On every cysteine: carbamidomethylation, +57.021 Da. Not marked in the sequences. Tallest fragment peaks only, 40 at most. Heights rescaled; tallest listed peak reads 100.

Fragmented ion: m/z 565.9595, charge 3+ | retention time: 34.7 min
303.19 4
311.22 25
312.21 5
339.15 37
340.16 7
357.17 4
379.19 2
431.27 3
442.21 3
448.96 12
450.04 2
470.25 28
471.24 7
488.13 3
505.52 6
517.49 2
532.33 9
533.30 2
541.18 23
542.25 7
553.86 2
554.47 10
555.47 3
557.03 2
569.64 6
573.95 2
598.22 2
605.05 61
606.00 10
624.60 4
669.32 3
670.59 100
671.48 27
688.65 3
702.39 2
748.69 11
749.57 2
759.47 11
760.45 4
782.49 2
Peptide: EAGVMAGALHGGLTQGAR - high
Theoretical neutral mass: 1694.8522 Da
Measured neutral mass: 1694.857 Da
Stretches of unproven order: E1-A2, G3-V4, A6-A8, G12-L13, G16-R18
Peaks accounted for:
303.19: y3
339.15: b4-H2O
357.17: b4
431.27: y4
448.96: y9(2+)
470.25: b5-H2O
471.24: b5-H2O M+1
505.52: y10(2+)
532.33: y5
533.30: y5 M+1
541.18: b6-H2O or y11(2+)
605.05: y13(2+)
669.32: b8-H2O
670.59: y14(2+)
702.39: y7
748.69: y16(2+)
759.47: y8
760.45: y8 M+1

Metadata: The sample originates from Cutibacterium granulosum DSM 20700. The digestion used trypsin. The peptide ions were fragmented by CID; the mass spectrometer was Orbitrap Fusion Lumos. Fragments were measured at unit resolution, so match them within 0.5 m/z.